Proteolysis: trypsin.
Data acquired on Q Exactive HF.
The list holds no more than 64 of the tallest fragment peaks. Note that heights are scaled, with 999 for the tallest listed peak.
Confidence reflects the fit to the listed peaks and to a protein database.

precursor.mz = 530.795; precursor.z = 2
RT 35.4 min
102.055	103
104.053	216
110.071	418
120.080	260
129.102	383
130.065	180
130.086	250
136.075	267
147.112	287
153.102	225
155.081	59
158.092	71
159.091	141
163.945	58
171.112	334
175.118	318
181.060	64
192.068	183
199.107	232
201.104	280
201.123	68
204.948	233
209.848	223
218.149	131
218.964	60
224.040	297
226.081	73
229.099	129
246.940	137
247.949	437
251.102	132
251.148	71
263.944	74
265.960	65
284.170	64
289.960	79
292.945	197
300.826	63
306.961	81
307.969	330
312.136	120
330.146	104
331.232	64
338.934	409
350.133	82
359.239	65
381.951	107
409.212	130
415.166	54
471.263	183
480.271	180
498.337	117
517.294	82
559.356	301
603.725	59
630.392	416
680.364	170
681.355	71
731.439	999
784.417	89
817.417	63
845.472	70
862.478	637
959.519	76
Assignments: 104.053 is Imm-M, 158.092 is y1-NH3, 171.112 is a2, 175.118 is y1, 199.107 is b2, 312.136 is b3-H2O, 330.146 is b3, 359.239 is y3, 471.263 is y9-H2O^2, 480.271 is y9^2, 559.356 is y5, 630.392 is y6, 731.439 is y7, 862.478 is y8, 959.519 is y9
Peptide call: TPMTASLLAR
Probability: 99%
Modified residues: none
Elemental formula: C45H81N13O14S
Intensity explained: 36%
Cleavages seen: 7 of 9
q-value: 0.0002
Neutral mass: 1059.575 Da
Residues the ladder does not order: S6-L7, L8-A9
Likely interfering peptide: ENNWDLHYGEIAK (3+), giving 147.112 is y1, 218.149 is y2, 331.232 is y3, 517.294 is y5, 680.364 is y6, 817.417 is y7